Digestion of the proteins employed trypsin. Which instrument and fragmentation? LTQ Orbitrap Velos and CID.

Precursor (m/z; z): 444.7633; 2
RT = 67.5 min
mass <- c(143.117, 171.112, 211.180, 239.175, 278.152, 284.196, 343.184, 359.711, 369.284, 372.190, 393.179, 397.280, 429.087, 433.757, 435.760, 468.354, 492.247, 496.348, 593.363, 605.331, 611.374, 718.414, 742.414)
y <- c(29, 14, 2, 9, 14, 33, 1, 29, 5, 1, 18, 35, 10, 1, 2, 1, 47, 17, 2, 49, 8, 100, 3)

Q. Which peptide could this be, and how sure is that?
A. GILLVDMK (confidence 98%)

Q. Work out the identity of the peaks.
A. {"143.117": "a2", "171.112": "b2", "278.152": "y2", "284.196": "b3", "359.711": "y6++", "369.284": "a4", "393.179": "y3", "397.280": "b4", "435.760": "prec-H2O++", "468.354": "a5", "492.247": "y4", "496.348": "b5", "593.363": "b6-H2O", "605.331": "y5", "611.374": "b6", "718.414": "y6", "742.414": "b7"}

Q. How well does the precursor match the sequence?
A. Taking 444.7648 as the calculated m/z, the error equals -3.3 ppm.

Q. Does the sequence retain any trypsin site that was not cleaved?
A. No, none.

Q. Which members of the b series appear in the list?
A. b2, b3, b4, b5, b6 and b7.

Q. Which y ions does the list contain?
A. y2, y3, y4, y5 and y6.